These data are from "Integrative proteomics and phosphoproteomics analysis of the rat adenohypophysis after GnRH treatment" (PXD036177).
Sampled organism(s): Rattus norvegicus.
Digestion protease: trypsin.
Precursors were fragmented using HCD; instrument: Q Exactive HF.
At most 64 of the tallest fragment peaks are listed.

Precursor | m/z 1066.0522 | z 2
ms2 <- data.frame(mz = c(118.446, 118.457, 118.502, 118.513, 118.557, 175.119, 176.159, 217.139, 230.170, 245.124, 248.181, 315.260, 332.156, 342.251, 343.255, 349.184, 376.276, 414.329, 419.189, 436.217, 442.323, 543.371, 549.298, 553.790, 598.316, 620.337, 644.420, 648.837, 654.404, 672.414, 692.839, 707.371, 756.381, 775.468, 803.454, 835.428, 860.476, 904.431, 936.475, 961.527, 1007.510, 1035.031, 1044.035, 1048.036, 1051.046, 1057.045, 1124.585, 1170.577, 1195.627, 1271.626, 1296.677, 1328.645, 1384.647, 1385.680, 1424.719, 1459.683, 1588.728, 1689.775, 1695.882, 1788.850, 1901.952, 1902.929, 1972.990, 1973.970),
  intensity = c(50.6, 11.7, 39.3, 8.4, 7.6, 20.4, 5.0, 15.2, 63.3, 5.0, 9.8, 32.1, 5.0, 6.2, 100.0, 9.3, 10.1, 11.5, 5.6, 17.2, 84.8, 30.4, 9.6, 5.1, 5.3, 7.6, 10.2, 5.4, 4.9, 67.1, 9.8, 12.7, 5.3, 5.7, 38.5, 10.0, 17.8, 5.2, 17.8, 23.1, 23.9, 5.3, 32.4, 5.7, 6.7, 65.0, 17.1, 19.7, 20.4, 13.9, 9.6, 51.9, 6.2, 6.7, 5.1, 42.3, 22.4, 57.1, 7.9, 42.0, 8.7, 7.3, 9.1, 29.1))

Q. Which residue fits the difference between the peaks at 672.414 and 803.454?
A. A difference of 131.040 is observed; it matches methionine (M), residue mass 131.040.

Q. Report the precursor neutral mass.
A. Take the m/z, subtract 1.00728, multiply what remains by 2, and you get 2130.090 Da.

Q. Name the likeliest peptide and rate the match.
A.
  [+229.1629]-LVTEMGTYATQSALSSSR: 99%

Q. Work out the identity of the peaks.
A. 175.119: y1; 349.184: y3; 436.217: y4; 549.298: y5; 620.337: y6; 707.371: y7; 835.428: y8; 936.475: y9; 1007.510: y10; 1170.577: y11; 1271.626: y12; 1328.645: y13; 1459.683: y14; 1588.728: y15; 1689.775: y16; 1788.850: y17; 343.255: b1; 442.323: b2; 543.371: b3; 672.414: b4; 803.454: b5; 860.476: b6; 961.527: b7; 1124.585: b8; 1195.627: b9; 1296.677: b10; 1424.719: b11; 1695.882: b14; 245.124: y2-NH3; 332.156: y3-NH3; 419.189: y4-NH3; 654.404: b4-H2O; 315.260: a1; 414.329: a2; 644.420: a4; 1057.045: p-H2O²⁺; 230.170: cleaved tag

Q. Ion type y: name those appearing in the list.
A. y1, y3, y4, y5, y6, y7, y8, y9, y10, y11, y12, y13, y14, y15, y16 and y17.

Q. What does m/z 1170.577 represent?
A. What appears at m/z 1170.577 is y11, namely the last 11 residues (YATQSALSSSR), charge 1+.

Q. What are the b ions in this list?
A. b1, b2, b3, b4, b5, b6, b7, b8, b9, b10, b11 and b14.

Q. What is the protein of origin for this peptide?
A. Coatomer subunit beta (Copb1, P23514), residues 514 to 531.